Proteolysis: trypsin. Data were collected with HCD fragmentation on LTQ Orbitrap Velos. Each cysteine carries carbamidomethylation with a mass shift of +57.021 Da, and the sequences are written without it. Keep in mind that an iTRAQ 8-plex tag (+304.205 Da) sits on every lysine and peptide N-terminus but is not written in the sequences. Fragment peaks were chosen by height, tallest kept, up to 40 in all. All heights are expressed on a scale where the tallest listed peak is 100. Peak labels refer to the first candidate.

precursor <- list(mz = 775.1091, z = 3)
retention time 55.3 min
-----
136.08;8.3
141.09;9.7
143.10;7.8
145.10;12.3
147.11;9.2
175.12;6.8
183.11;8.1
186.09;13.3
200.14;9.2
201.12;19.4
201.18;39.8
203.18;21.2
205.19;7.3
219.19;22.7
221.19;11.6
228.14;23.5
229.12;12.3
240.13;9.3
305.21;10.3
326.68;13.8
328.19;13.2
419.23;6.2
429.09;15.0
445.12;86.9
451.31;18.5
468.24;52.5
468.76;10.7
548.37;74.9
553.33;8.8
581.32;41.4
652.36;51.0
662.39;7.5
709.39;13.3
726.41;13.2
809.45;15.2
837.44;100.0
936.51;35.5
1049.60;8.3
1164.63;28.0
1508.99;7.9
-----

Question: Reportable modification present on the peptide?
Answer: Yes. The peptide carries the following: dioxidation on M1.

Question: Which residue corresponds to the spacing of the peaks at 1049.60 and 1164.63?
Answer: Delta = 115.03; match: aspartate (D) (residue mass 115.03).

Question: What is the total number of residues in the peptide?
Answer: 16 residues in total.

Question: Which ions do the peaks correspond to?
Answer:
- 451.31: y1
- 548.37: y2
- 468.24: b1
- 581.32: b2
- 652.36: b3
- 709.39: b4
- 837.44: b5
- 936.51: b6
- 1049.60: b7
- 1164.63: b8
- 553.33: a2
- 809.45: a5
- 186.09: int GQ
- 200.14: int QV-CO
- 201.12: int LD-CO
- 228.14: int QV
- 229.12: int LD
- 328.19: int VLD
- 305.21: whole tag

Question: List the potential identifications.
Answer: M[+31.9898]IAGQVLDINLAAEPK
Confidence: 90%

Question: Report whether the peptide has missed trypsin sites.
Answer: None.

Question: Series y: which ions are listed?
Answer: y1 and y2.